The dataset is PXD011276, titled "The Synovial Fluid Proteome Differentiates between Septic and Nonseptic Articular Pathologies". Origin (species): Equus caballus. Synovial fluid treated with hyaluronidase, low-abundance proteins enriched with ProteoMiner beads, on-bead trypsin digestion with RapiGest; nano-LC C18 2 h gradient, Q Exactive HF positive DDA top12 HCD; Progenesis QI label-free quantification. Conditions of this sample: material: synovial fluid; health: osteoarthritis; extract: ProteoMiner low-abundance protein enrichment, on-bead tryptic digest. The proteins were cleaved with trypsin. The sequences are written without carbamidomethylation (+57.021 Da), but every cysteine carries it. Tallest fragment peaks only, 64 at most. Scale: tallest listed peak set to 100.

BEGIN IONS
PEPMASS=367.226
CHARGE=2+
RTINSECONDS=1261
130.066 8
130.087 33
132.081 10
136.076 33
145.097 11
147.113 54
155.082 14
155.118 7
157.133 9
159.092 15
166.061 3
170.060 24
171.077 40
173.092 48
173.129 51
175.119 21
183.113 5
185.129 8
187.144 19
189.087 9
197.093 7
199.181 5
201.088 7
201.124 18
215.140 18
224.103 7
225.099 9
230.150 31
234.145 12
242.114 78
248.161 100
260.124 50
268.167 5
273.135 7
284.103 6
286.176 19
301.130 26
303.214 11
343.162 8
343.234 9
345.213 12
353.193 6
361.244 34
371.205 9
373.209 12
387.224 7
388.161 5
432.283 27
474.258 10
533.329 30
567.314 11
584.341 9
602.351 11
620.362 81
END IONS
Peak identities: y1 +K at 147.11, y2 +T at 248.16, y3 +L at 361.24, y4 +A at 432.28, y5 +T at 533.33, y6 +S at 620.36, b2 +IS at 201.12, b4 +TA at 373.21, y1-NH3 at 130.09, y2-H2O at 230.15, y3-H2O at 343.23, y6-H2O at 602.35, b2-H2O at 183.11, a2 at 173.13, a4 at 345.21, internal TA-CO at 145.10, internal TA-H2O at 155.08, internal AL-CO at 157.13, internal ST-H2O at 171.08, internal TA at 173.09, internal AL at 185.13, internal LT-CO at 187.14, internal ST at 189.09, internal LT at 215.14, internal STA-H2O at 242.11, internal STA at 260.12, internal TAL-H2O at 268.17, internal TAL at 286.18, internal TALT at 387.22
First choice: ISTALTK
P(correct): 99%
PTMs: none
Molecular formula: C32H60N8O11
Calculated mass: 732.4382 Da
Intensity explained: 75%
Bond coverage: 6 of 6
Source protein: Complement C5 (C5, A0A9L0RMF3)
Position in protein: 1164-1170
Order not fixed by the main ion series: none